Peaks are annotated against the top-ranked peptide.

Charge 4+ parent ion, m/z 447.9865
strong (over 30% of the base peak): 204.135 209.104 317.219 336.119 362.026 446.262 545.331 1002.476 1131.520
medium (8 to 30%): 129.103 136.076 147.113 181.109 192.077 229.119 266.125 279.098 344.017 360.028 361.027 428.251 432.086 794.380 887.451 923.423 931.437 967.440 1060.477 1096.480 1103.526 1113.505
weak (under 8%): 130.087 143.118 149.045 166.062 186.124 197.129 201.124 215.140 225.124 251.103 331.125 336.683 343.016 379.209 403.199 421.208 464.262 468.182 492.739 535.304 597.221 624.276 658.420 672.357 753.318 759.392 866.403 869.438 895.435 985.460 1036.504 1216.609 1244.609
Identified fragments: 129.103 -> y_1-H2O; 130.087 -> y_1-NH3; 147.113 -> y_1; 181.109 -> a_2; 186.124 -> y_2-H2O; 201.124 -> int. VE-CO; 204.135 -> y_2; 209.104 -> b_2; 229.119 -> int. VE; 266.125 -> b_3; 317.219 -> y_3; 331.125 -> int. SQD; 336.683 -> b_7^2+; 379.209 -> b_4; 428.251 -> y_4-H2O; 446.262 -> y_4; 468.182 -> int. HSQD; 492.739 -> b_10-H2O^2+; 535.304 -> b_6; 545.331 -> y_5; 658.420 -> y_6; 672.357 -> b_7; 759.392 -> b_8; 869.438 -> b_9-H2O; 887.451 -> b_9; 1002.476 -> b_10; 1103.526 -> a_11; 1113.505 -> b_11-H2O; 1131.520 -> b_11; 1216.609 -> a_12; 1244.609 -> b_12
First choice: AHGIGVHSQDEIVELGK, high
Modifications: none | Formula: C77H125N23O26 | Monoisotopic mass: 1787.9166 Da | Error: +0.2 ppm | Share of listed intensity explained: 59% | Bond coverage: 14 of 16 | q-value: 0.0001 | From protein: Failed axon connections (LOC113495770, A0A7E5VQC0) | Observed mass: 1787.917 Da | Residues the ladder does not order: A1-H2, G5-V6

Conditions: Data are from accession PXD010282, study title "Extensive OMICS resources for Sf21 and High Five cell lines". The study's record names Spodoptera frugiperda and Trichoplusia ni. The sample: strain: High Five; material: cells; extract: tryptic peptides, high pH reversed-phase prefractionated; method: MaxQuant Andromeda peak list, HCD FTMS. Digested with trypsin. These are deconvoluted peaks, so an ion of higher charge, the precursor included, can appear at its 1+ m/z.